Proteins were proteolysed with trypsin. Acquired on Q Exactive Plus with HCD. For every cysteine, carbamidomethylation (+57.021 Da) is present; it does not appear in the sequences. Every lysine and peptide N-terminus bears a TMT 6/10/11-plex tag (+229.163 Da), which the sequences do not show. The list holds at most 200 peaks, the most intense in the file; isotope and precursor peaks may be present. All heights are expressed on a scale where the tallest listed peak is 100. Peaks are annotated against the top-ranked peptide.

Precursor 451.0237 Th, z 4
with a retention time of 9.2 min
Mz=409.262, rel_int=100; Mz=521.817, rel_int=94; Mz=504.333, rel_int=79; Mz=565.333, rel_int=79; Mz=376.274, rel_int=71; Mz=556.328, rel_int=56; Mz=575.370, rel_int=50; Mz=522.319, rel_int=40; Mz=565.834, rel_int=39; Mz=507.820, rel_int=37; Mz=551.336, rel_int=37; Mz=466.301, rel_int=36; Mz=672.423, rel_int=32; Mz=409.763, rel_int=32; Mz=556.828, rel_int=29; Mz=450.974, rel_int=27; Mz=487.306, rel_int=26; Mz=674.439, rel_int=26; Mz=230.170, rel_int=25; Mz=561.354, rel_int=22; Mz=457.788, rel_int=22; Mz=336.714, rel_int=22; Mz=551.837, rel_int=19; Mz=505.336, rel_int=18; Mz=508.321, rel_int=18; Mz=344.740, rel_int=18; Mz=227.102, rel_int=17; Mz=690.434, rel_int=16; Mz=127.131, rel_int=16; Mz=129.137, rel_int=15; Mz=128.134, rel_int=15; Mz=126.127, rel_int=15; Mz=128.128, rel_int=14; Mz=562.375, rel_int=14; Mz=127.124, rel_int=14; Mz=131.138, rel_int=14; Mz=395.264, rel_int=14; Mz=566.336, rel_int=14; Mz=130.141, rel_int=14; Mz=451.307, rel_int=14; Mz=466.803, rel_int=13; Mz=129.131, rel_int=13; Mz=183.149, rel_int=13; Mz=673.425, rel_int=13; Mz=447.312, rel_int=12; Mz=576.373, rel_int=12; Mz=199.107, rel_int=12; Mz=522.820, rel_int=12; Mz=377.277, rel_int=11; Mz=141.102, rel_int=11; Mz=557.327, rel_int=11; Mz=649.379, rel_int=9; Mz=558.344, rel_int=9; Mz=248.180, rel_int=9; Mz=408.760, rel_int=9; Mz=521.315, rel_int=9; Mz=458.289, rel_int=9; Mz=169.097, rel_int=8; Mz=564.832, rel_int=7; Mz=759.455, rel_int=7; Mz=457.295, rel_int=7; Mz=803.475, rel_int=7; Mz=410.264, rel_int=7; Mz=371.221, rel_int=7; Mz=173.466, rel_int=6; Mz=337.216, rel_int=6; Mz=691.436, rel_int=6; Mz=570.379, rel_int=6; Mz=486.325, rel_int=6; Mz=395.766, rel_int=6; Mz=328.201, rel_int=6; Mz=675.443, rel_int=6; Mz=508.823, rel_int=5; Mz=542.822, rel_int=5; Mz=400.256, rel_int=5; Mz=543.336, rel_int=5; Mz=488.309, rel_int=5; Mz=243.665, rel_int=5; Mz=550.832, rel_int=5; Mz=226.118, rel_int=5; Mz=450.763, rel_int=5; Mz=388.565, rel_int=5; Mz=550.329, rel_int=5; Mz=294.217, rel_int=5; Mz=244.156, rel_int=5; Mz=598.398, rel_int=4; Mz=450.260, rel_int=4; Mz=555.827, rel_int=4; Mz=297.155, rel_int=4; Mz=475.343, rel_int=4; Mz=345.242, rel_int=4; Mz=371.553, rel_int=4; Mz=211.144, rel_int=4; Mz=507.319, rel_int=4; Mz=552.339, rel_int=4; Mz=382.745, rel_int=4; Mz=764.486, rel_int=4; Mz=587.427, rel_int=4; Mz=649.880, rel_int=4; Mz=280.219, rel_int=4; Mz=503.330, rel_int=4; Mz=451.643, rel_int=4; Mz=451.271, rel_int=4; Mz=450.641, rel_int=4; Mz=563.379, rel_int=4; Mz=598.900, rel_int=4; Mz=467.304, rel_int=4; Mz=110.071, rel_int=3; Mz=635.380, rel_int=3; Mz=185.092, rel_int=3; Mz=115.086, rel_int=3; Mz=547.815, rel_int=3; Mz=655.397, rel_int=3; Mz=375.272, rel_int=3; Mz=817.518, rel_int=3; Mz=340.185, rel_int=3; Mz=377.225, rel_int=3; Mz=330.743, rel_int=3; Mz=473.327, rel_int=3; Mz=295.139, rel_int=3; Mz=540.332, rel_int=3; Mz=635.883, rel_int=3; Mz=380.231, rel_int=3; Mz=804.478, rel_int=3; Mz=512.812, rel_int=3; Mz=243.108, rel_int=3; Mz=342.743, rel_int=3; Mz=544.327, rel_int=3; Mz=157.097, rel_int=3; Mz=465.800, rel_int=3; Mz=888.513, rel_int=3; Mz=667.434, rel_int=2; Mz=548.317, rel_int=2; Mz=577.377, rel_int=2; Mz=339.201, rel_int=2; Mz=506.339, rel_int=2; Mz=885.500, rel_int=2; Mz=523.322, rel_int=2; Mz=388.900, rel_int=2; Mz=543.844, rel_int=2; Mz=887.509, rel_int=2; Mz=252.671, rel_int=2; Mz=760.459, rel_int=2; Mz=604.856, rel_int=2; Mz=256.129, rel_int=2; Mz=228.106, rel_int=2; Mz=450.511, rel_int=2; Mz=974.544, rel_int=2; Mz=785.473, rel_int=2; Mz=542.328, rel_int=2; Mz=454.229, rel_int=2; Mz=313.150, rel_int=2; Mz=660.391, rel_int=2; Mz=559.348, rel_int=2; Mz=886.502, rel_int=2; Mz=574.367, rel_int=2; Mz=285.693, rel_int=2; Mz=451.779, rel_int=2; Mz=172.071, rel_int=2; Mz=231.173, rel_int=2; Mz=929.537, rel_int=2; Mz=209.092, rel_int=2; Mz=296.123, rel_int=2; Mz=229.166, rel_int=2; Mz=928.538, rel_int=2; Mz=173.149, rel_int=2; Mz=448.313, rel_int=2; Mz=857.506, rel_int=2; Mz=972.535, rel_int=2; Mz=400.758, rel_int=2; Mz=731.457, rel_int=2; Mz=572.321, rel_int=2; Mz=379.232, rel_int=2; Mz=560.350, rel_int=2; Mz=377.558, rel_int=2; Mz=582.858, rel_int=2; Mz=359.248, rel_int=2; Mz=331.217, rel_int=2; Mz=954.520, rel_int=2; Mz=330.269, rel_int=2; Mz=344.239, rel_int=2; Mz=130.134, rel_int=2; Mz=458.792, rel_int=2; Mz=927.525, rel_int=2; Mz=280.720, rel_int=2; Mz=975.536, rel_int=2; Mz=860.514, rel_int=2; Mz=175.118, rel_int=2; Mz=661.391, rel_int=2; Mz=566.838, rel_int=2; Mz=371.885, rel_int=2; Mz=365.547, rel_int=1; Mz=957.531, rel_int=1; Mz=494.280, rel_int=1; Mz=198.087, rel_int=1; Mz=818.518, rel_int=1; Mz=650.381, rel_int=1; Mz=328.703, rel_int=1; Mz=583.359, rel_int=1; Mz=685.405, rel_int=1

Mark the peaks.
376.274: y1, 504.333: y2, 252.671: y2++, 575.370: y3, 672.423: y4, 336.714: y4++, 759.455: y5, 380.231: y5++, 887.509: y6, 331.217: b1, 344.740: b2++, 817.518: b3, 409.262: b3++, 457.788: b4++, 521.817: b5++, 565.333: b6++, 649.379: b8++, 359.248: y1-NH3, 486.325: y2-H2O, 487.306: y2-NH3, 244.156: y2-NH3++, 558.344: y3-NH3, 655.397: y4-NH3, 328.201: y4-NH3++, 400.256: b3-H2O++, 512.812: b5-H2O++, 556.328: b6-H2O++, 604.856: b7-H2O++, 141.102: internal PA-CO, 157.097: internal SP-CO, 169.097: internal PA, 185.092: internal SP, 199.107: internal EP-CO, 209.092: internal EP-H2O, 226.118: internal PQ, 227.102: internal EP, 256.129: internal SPA, 295.139: internal PQS-H2O, 297.155: internal PAQ, 313.150: internal PQS, 230.170: cleaved tag, 126.127: reporter ion, 127.124: reporter ion, 127.131: reporter ion, 128.128: reporter ion, 128.134: reporter ion, 129.131: reporter ion, 129.137: reporter ion, 130.134: reporter ion, 130.141: reporter ion, 131.138: reporter ion, 228.106: internal EP iso1, 231.173: cleaved tag iso1, 328.703: y4-NH3++ iso1, 337.216: y4++ iso1, 345.242: b2++ iso1, 377.277: y1 iso1, 400.758: b3-H2O++ iso1, 409.763: b3++ iso1, 410.264: b3++ iso2, 458.289: b4++ iso1, 458.792: b4++ iso2, 488.309: y2-NH3 iso1, 505.336: y2 iso1, 506.339: y2 iso2, 522.319: b5++ iso1, 522.820: b5++ iso2, 523.322: b5++ iso3, 556.828: b6-H2O++ iso1, 557.327: b6-H2O++ iso2, 559.348: y3-NH3 iso1, 565.834: b6++ iso1, 566.336: b6++ iso2, 566.838: b6++ iso3, 576.373: y3 iso1, 577.377: y3 iso2, 649.880: b8++ iso1, 650.381: b8++ iso2, 673.425: y4 iso1, 760.459: y5 iso1, 818.518: b3 iso1, 888.513: y6 iso1

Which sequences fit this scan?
{"TKEPQSPAQK": "90%", "KTEPQSPAQK": "5%"}
The order of two neighbouring residues is in doubt.